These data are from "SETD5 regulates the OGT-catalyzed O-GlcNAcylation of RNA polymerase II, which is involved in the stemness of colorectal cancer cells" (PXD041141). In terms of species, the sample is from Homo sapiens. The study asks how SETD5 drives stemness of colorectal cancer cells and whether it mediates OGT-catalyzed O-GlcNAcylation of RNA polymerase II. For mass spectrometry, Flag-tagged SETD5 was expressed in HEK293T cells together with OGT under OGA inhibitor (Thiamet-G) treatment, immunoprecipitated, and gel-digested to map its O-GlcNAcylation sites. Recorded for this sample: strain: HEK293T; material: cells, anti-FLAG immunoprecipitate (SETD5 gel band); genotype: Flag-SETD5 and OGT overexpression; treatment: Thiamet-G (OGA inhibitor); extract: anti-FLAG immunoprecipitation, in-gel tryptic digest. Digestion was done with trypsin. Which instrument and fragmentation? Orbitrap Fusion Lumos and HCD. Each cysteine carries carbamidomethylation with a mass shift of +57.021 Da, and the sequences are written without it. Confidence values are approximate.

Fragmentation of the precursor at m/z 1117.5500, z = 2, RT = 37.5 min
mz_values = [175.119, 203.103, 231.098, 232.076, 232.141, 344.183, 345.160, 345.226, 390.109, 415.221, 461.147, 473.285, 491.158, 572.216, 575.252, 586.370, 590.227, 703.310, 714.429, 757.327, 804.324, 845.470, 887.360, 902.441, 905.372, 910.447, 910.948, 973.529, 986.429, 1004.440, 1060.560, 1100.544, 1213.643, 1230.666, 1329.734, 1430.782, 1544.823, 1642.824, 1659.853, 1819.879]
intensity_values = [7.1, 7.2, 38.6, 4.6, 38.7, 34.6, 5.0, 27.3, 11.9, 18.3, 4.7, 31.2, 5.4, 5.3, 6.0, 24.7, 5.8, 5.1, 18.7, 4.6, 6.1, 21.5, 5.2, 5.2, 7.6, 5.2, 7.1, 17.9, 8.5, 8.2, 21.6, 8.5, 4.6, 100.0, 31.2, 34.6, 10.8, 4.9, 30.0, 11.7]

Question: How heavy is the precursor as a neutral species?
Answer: (m/z − 1.00728) × 2 = 2233.085 Da.

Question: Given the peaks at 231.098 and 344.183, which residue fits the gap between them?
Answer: The residue matching the gap of 113.085 is leucine or isoleucine (L/I), residue mass 113.084.

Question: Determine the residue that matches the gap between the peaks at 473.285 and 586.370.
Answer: Taking the difference yields 113.085, in agreement with leucine or isoleucine (L/I), residue mass 113.084.

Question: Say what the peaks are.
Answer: y1 +R 175.12, y2 +G 232.14, y3 +L 345.23, y4 +Q 473.29, y5 +L 586.37, y6 +Q 714.43, y7 +M 845.47, y8 +Q 973.53, y9 +S 1060.56, y11 +IG 1230.67, y12 +V 1329.73, y13 +T 1430.78, y14 +N 1544.82, y15 +N(+0.98) 1659.85, y16 +C 1819.88, y16²⁺ 910.45, b2 +TE 231.10, b3 +L 344.18, b4 +A 415.22, b5 +C 575.25, b7 +N(+0.98)N 804.32, b8 +T 905.37, b9 +V 1004.44, y11-NH3 1213.64, y15-NH3 1642.82, b8-H2O 887.36, b9-H2O 986.43, a2 203.10, int AC 232.08, int LAC 345.16, int CN(+0.98)N 390.11, int ACN(+0.98)N 461.15, int CN(+0.98)NT 491.16, y16²⁺ isotope 910.95

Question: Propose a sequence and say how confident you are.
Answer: TELACN(+0.98)NTVIGSQMQLQLGR
ID confidence: 0.90
Lower-ranked matches: TELACNN(+0.98)TVIGSQMQLQLGR 0.10
The peaks do not settle the modification site.

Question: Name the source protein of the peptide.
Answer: Histone-lysine N-methyltransferase SETD5 (SETD5, Q9C0A6), residues 256 to 275.

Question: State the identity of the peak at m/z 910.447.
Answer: Ion: y16²⁺. m/z: 910.447. Corresponds to the last 16 residues (CNNTVIGSQMQLQLGR), charge 2+.